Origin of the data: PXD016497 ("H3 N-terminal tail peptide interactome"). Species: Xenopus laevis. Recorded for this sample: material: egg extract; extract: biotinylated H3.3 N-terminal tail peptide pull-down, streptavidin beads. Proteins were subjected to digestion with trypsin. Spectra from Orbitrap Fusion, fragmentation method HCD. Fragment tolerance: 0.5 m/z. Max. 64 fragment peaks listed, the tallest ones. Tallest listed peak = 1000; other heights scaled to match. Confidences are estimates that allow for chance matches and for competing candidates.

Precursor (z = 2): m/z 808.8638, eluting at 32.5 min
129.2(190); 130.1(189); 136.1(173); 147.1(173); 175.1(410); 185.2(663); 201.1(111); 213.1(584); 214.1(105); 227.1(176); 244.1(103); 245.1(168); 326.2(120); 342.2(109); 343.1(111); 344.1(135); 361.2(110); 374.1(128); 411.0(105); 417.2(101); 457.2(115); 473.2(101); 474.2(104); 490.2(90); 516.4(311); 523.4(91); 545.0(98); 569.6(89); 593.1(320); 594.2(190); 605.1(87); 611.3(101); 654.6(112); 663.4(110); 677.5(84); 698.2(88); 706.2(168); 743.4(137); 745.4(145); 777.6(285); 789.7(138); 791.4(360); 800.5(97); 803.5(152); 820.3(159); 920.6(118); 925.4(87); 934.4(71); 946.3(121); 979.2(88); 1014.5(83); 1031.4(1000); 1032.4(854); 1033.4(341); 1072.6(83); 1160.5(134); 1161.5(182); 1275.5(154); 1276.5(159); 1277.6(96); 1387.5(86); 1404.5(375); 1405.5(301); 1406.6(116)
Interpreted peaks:
ion	m/z
y1	175.1
a2	185.2
b2	213.1
b3	342.2
y3-H2O	343.1
y3-NH3	344.1
y3	361.2
b4	457.2
y4-NH3	473.2
y4	490.2
y9^2	516.4
y5	593.1
y6	706.2
y7	820.3
y8	934.4
y9	1031.4
y10	1160.5
y11	1275.5
y12	1404.5
y12 M+1	1405.5
Likeliest peptide: IVEDEPNNICEADR - 0.99
Modified residues: none
Calculated monoisotopic mass: 1615.7148 Da
Mass error: -1.1 ppm
Explained intensity: 45%
Bond coverage: 11 of 13
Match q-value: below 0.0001
Precursor neutral mass: 1615.713 Da
Order not shown by the fragments: I1-V2, A12-D13